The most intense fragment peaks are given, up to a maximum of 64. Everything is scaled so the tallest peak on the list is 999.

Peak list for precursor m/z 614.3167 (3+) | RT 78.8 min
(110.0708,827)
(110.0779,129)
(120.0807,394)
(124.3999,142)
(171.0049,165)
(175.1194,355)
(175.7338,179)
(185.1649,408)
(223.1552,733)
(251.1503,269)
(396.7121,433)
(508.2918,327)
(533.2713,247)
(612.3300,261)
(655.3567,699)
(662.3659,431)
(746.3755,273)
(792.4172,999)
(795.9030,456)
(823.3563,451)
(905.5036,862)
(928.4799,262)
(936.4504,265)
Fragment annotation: 175.1194 y1 +R, 508.2918 y4 +YGI, 655.3567 y5 +F, 792.4172 y6 +H, 396.7121 y6²⁺, 905.5036 y7 +L, 746.3755 y12²⁺, 795.9030 y13²⁺ +V, 251.1503 b2 +HI, 823.3563 b7, 936.4504 b8 +I, 223.1552 a2, 110.0708 H immonium, 120.0807 F immonium
Interpretation: HIVDDENILHFYGIR (prob. 99%)
PTMs: none | Theoretical neutral mass: 1839.9268 Da | Explained intensity: 77% | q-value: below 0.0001 | From protein: AAA family protein (TGME49_211690, S8GHS9) | Location: 290-304 | Stretches of unproven order: H1-I2, D4-N7, Y12-I14

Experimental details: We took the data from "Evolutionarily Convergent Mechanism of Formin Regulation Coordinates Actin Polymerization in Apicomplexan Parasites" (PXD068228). Taxonomy: Toxoplasma gondii ME49. Sample conditions: strain: ME49; extract: in-gel tryptic digest. Digestion was done with trypsin. Run on Orbitrap Eclipse.